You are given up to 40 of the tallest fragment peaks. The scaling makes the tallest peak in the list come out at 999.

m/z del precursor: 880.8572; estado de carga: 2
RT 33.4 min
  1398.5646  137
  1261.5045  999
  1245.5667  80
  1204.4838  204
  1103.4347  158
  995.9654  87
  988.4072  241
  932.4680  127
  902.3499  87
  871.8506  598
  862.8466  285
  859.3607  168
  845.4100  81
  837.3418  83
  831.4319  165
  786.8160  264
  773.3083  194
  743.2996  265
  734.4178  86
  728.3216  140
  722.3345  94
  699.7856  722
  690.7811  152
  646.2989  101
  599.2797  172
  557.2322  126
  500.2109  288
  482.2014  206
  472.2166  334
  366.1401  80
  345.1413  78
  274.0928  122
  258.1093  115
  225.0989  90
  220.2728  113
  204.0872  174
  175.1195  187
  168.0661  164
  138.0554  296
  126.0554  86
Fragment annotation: {"y1": 175.1195, "y5": 599.2797, "y6": 728.3216, "y7": 859.3607, "y8": 988.4072, "y9": 1103.4347, "y10": 1204.4838, "y11": 1261.5045, "y12": 1398.5646, "y12^2": 699.7856, "y13^2": 743.2996, "y14^2": 786.8160, "y15^2": 837.3418, "b5": 500.2109, "b6": 557.2322, "b8": 773.3083, "b9": 902.3499, "y12-H2O^2": 690.7811, "b3-H2O": 258.1093, "b4-H2O": 345.1413, "b5-H2O": 482.2014, "a5": 472.2166, "p-H2O^2": 871.8506, "internal SH": 225.0989}
Leading candidate: STSSHGTDEMESSSYR [99%]
Modified residues: none
Molecular formula: C68H105N21O32S
Precursor error: +2.5 ppm
Share of listed intensity explained: 74%
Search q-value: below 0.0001
Organism: Homo sapiens
Precursor neutral mass: 1759.700 Da
Order taken from the database: S12-Y15

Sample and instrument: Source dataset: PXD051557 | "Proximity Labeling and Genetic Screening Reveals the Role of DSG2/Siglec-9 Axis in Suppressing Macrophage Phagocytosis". Sample origin: Homo sapiens. Protein cleavage by trypsin. Precursors were fragmented using HCD; instrument: Q Exactive.